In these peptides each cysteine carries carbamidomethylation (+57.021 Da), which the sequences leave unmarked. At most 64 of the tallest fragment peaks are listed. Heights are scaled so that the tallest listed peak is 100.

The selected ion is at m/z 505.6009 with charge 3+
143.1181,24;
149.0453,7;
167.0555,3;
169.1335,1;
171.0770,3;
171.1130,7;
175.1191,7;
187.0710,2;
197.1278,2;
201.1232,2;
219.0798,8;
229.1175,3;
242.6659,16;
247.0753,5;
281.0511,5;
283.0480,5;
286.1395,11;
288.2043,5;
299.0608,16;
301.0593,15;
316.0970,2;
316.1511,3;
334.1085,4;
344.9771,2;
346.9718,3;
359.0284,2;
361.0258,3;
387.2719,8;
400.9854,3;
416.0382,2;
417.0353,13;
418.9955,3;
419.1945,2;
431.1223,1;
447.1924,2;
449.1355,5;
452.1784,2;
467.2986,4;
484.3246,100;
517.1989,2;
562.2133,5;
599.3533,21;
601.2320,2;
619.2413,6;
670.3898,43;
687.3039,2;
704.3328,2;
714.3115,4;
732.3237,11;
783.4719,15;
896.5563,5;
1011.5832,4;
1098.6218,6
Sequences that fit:
1. GLDMSDLLADPVLR - secure
Mods: none
Chemical formula: C65H111N17O22S
Theoretical neutral mass: 1513.7810 Da
Error: -0.1 ppm
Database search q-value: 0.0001
Protein: Acyl-CoA Delta(11) desaturase-like (LOC113497645, A0A7E5VXI9)
Position in protein: 169-182
Observed mass: 1513.781 Da
Order not fixed by the main ion series: G1-L2
Peaks accounted for:
m/z 175.1191: y1
m/z 288.2043: y2
m/z 387.2719: y3
m/z 484.3246: y4
m/z 242.6659: y4 2+
m/z 599.3533: y5
m/z 670.3898: y6
m/z 783.4719: y7
m/z 896.5563: y8
m/z 1011.5832: y9
m/z 1098.6218: y10
m/z 171.1130: b2
m/z 286.1395: b3
m/z 619.2413: b6
m/z 732.3237: b7
m/z 467.2986: y4-NH3
m/z 601.2320: b6-H2O
m/z 714.3115: b7-H2O
m/z 143.1181: a2
m/z 704.3328: a7
m/z 169.1335: internal-PV-CO
m/z 187.0710: internal-AD
m/z 197.1278: internal-PV
m/z 201.1232: internal-LD-CO
m/z 219.0798: internal-MS
m/z 229.1175: internal-LD
m/z 247.0753: internal-DM
m/z 316.0970: internal-DMS-H2O
m/z 316.1511: internal-SDL
m/z 334.1085: internal-DMS
m/z 447.1924: internal-LDMS
m/z 449.1355: internal-DMSD

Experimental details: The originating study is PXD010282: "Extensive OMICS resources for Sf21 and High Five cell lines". Species listed for the study: Spodoptera frugiperda and Trichoplusia ni. Proteolytic enzyme: trypsin. Note that fragments of known charge are reported as if singly charged.